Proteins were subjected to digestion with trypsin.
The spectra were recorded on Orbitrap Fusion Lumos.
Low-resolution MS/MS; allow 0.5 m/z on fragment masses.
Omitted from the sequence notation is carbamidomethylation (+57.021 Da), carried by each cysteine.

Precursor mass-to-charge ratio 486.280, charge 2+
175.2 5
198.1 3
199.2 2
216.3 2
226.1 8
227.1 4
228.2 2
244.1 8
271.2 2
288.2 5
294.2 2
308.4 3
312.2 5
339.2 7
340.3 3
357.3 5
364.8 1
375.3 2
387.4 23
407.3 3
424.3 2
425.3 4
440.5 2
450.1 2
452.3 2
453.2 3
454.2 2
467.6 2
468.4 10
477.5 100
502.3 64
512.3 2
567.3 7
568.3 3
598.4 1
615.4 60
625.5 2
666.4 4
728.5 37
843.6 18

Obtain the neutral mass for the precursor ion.
With 1.00728 as the proton mass, (m/z − 1.00728) × 2 = 970.545 Da.

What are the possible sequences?
QDIIDVLR
Est. probability: 99%

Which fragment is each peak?
477.5 (precursor-H2O^2) | 502.3 (y4) | 615.4 (y5) | 728.5 (y6) | 387.4 (y3) | 843.6 (y7) | 226.1 (b2-H2O) | 244.1 (b2) | 567.3 (b5-H2O) | 339.2 (b3-H2O) | 357.3 (b3) | 288.2 (y2) | 175.2 (y1) | 666.4 (b6-H2O) | 453.2 (b4-NH3) | 308.4 (y5^2) | 452.3 (b4-H2O)

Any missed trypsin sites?
There are none.